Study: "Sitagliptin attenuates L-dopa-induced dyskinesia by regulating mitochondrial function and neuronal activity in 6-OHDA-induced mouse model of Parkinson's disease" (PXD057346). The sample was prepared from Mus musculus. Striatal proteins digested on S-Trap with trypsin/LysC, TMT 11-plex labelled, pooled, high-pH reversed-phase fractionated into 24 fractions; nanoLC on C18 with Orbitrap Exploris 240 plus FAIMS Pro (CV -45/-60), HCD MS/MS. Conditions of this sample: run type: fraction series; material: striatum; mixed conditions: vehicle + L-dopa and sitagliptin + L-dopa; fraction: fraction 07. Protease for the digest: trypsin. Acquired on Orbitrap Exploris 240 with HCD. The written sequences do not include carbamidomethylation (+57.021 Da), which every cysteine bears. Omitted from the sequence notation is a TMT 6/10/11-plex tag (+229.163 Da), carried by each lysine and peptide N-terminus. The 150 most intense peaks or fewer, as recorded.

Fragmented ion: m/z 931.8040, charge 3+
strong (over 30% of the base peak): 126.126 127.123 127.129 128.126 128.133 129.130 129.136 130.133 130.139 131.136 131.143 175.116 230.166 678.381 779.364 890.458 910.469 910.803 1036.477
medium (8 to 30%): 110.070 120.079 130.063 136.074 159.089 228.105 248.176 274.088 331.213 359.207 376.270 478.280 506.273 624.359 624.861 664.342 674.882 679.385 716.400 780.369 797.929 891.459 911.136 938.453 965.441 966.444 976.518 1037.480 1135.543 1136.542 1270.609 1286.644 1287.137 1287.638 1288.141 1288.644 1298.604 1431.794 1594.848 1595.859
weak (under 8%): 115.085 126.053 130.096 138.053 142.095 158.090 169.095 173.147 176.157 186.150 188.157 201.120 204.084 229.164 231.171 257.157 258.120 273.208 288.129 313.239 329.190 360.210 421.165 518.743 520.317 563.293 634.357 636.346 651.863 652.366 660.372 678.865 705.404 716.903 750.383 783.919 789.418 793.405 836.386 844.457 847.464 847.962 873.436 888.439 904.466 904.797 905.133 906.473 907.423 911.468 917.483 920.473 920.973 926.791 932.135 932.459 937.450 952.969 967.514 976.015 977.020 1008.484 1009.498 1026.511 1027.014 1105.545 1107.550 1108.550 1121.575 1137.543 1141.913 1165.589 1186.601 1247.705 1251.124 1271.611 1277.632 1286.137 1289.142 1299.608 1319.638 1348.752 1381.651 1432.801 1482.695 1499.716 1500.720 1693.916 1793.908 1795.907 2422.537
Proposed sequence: EFGTDWAVYM[Oxidation]TKPDGTFVVR
Match confidence: 99%
Backbone bonds with an ion: 16 of 19 | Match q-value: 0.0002 | Protein match: Cytidine deaminase (Cda, P56389) | Position in protein: 108-127 | Observed mass: 2792.390 Da
Peaks accounted for: y(1) 175.116, y(4) 520.317, y(6) 678.381, y(7) 793.405, y(8) 890.458, y(9) 1247.705, y(9)²⁺ 624.359, y(10) 1348.752, y(10)²⁺ 674.882, b(1) 359.207, b(2) 506.273, b(3) 563.293, b(4) 664.342, b(5) 779.364, b(6) 965.441, b(7) 1036.477, b(8) 1135.543, b(9) 1298.604, y(1)-NH3 158.090, y(2)-NH3 257.157, y(6)-H2O 660.372, y(8)-NH3 873.436, y(11)-CH4SO 1431.794, y(12)-CH4SO 1594.848, y(13)-CH4SO 1693.916, y(14)-NH3²⁺ 906.473, y(17)-NH3²⁺ 1107.550, b(11)-CH4SO 1482.695, a(1) 331.213, a(2) 478.280, a(4) 636.346, a(6) 937.450, a(7) 1008.484, a(9) 1270.609, precursor-CH4SO³⁺ 910.469, internal-WA 258.120, internal-FGTD 421.165, immonium F 120.079, immonium Y 136.074, immonium W 159.089, whole tag 230.166, reporter ion 126.126, reporter ion 127.123, reporter ion 127.129, reporter ion 128.126, reporter ion 128.133, reporter ion 129.130, reporter ion 129.136, reporter ion 130.133, reporter ion 130.139, reporter ion 131.136, reporter ion 131.143, whole tag 13C 231.171, b(1) 13C 360.210, y(9)²⁺ 13C 624.861, y(6) 13C 679.385, b(5) 13C 780.369, y(8) 13C 891.459, precursor-CH4SO³⁺ 13C 910.803, precursor-CH4SO³⁺ 13C2 911.136, precursor-CH4SO³⁺ 13C3 911.468, b(6) 13C 966.444, b(7) 13C 1037.480, b(8) 13C 1136.542, b(8) 13C2 1137.543, a(9) 13C 1271.611, b(9) 13C 1299.608, y(11)-CH4SO 13C 1432.801, y(12)-CH4SO 13C 1595.859